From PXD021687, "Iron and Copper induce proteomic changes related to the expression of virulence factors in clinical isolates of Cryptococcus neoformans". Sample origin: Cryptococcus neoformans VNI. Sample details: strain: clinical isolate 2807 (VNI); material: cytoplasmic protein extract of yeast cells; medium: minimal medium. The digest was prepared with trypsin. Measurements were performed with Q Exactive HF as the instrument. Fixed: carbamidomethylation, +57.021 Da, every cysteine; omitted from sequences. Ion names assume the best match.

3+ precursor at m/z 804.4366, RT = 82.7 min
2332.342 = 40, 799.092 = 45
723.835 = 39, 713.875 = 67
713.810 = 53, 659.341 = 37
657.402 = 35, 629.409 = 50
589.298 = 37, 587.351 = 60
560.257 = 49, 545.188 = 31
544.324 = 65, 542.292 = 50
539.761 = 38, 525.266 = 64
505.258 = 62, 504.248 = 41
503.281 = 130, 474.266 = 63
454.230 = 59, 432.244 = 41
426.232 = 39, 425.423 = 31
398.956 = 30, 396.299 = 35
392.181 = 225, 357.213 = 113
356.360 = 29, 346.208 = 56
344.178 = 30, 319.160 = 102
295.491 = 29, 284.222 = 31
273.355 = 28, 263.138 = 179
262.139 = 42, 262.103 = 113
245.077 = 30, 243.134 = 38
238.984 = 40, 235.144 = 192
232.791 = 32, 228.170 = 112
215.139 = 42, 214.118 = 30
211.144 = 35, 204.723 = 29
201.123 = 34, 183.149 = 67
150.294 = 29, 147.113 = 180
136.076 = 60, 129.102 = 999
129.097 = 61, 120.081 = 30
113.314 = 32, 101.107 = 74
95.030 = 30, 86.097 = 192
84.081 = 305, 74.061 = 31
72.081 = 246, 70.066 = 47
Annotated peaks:
- 147.113: y1
- 74.061: y1++
- 262.139: y2
- 319.160: y3
- 432.244: y4
- 503.281: y5
- 228.170: b2
- 357.213: b3
- 542.292: b5
- 129.102: y1-H2O
- 211.144: b2-NH3
- 454.230: b4-NH3
- 525.266: b5-NH3
- 263.138: b5-NH3++
- 101.107: a1
- 344.178: internal ETI
- 70.066: imm(P)
- 72.081: imm(V)
- 84.081: imm(K-NH3)
- 86.097: imm(L/I)
- 120.081: imm(F)
Rank 1: KVENAGIAFIGPRPETIDALGDK
Certainty: 90%
Molecular formula: C107H175N29O34; Explained intensity: 58%; Bond coverage: 8 of 22; Protein's organism: Cryptococcus neoformans; Observed mass: 2410.288 Da